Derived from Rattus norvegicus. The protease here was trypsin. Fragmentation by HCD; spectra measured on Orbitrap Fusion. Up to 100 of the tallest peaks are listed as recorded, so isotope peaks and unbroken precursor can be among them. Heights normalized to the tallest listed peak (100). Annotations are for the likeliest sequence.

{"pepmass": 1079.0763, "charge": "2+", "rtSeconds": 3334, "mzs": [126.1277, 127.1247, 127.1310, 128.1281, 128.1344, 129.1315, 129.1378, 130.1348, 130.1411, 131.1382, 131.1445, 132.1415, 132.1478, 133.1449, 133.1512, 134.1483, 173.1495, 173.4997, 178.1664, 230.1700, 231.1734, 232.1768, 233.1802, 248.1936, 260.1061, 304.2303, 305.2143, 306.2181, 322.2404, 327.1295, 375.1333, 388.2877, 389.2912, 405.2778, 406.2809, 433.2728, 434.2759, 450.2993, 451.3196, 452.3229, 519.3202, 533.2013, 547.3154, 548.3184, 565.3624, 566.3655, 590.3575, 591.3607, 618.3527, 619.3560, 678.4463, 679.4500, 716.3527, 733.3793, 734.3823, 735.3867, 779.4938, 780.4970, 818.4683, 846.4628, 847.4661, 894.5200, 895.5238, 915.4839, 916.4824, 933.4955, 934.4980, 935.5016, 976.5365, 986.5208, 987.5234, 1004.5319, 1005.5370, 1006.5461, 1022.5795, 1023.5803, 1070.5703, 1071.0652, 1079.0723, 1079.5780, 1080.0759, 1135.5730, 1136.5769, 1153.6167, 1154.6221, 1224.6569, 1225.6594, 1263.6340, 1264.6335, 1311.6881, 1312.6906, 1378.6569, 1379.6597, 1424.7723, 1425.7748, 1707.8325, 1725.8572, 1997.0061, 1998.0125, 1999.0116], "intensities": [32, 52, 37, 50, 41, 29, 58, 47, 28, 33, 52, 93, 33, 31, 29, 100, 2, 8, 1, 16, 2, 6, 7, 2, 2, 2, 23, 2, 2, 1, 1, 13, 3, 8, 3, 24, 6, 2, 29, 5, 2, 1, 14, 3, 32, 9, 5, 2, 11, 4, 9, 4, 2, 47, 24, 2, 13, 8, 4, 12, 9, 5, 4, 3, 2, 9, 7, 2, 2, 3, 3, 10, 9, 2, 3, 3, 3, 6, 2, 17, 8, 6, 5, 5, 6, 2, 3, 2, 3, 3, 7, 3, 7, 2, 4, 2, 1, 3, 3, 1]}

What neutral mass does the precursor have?
A neutral mass of 2156.138 Da follows from (m/z − 1.00728) × 2.

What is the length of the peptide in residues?
14 residues long.

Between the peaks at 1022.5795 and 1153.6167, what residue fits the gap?
They sit 131.0372 apart, and that matches methionine (M) (residue mass 131.0405).

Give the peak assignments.
451.3196 -> y1, 565.3624 -> y2, 678.4463 -> y3, 779.4938 -> y4, 894.5200 -> y5, 1022.5795 -> y6, 1153.6167 -> y7, 1224.6569 -> y8, 1311.6881 -> y9, 1424.7723 -> y10, 433.2728 -> b1, 547.3154 -> b2, 618.3527 -> b3, 733.3793 -> b4, 846.4628 -> b5, 933.4955 -> b6, 1004.5319 -> b7, 1135.5730 -> b8, 1263.6340 -> b9, 1378.6569 -> b10, 716.3527 -> b4-NH3, 915.4839 -> b6-H2O, 986.5208 -> b7-H2O, 405.2778 -> a1, 519.3202 -> a2, 590.3575 -> a3, 818.4683 -> a5, 976.5365 -> a7, 1070.5703 -> precursor-NH3++, 1079.0723 -> precursor++, 260.1061 -> int(MQ), 375.1333 -> int(MQD), 305.2143 -> intact tag, 126.1277 -> tag reporter, 127.1247 -> tag reporter, 127.1310 -> tag reporter, 128.1281 -> tag reporter, 128.1344 -> tag reporter, 129.1315 -> tag reporter, 129.1378 -> tag reporter, 130.1348 -> tag reporter, 130.1411 -> tag reporter, 131.1382 -> tag reporter, 131.1445 -> tag reporter, 132.1415 -> tag reporter, 132.1478 -> tag reporter, 133.1449 -> tag reporter, 133.1512 -> tag reporter, 134.1483 -> tag reporter, 306.2181 -> intact tag 13C, 406.2809 -> a1 13C, 434.2759 -> b1 13C, 452.3229 -> y1 13C, 548.3184 -> b2 13C, 566.3655 -> y2 13C, 591.3607 -> a3 13C, 619.3560 -> b3 13C, 679.4500 -> y3 13C, 734.3823 -> b4 13C, 735.3867 -> b4 13C2, 780.4970 -> y4 13C, 847.4661 -> b5 13C, 895.5238 -> y5 13C, 916.4824 -> b6-H2O 13C, 934.4980 -> b6 13C, 935.5016 -> b6 13C2, 987.5234 -> b7-H2O 13C, 1005.5370 -> b7 13C, 1006.5461 -> b7 13C2, 1023.5803 -> y6 13C, 1071.0652 -> precursor-NH3++ 13C, 1136.5769 -> b8 13C, 1154.6221 -> y7 13C, 1225.6594 -> y8 13C, 1264.6335 -> b9 13C

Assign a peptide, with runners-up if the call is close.
(+304.21)-QNADISAMQDTINK(+304.21)
Probability correct: 99%

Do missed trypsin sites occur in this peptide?
No site was missed.